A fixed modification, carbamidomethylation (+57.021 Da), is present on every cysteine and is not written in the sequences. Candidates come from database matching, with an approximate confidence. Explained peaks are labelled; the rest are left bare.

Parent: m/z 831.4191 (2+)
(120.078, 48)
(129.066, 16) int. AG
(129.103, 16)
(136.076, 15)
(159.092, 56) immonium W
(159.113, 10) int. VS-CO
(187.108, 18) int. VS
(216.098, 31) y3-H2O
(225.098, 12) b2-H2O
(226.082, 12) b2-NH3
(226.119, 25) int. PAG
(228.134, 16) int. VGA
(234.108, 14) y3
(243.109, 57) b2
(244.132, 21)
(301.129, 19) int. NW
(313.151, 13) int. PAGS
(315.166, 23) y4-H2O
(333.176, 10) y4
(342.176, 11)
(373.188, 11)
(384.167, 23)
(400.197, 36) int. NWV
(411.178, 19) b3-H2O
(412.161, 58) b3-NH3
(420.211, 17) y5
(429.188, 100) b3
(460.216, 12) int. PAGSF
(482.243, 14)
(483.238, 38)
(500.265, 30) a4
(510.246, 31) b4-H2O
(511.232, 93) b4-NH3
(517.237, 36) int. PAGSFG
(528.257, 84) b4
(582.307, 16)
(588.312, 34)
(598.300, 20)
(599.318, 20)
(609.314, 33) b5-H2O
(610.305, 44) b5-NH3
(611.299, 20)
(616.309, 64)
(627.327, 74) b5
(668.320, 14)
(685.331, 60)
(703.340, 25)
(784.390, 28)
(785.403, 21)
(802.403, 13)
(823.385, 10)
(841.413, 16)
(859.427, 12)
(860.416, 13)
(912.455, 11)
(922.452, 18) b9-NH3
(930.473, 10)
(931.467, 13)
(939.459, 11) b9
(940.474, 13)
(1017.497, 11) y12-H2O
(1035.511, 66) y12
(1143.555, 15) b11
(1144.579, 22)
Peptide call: QNWVVPAGSFGVSVGAS
How sure: very high, 99%
Modified residues: none; Chemical formula: C75H112N20O23; Calculated monoisotopic mass: 1660.8209 Da; Mass error: +1.6 ppm; Intensity explained: 63%; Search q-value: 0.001; Protein: Beta-glucosidase cel3A (SMACR_05638, A0A8S8ZIP8); Location: 706-722; Species: Sordaria macrospora; Measured neutral mass: 1660.824 Da; Peptide ends: one end was not made by the enzyme; Stretches of unproven order: Q1-N2, P6-S9, F10-G11, G15-S17

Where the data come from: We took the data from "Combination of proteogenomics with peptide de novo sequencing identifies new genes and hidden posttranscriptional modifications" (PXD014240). organism=Sordaria macrospora. Experimental condition: strain: R19027 (wild type); genotype: wild type; genome: PRJNA391581; material: mycelium; time: 7 days; medium: BMM liquid medium; method: trypsin digestion, pH 8. The peptides come from proteins digested with trypsin.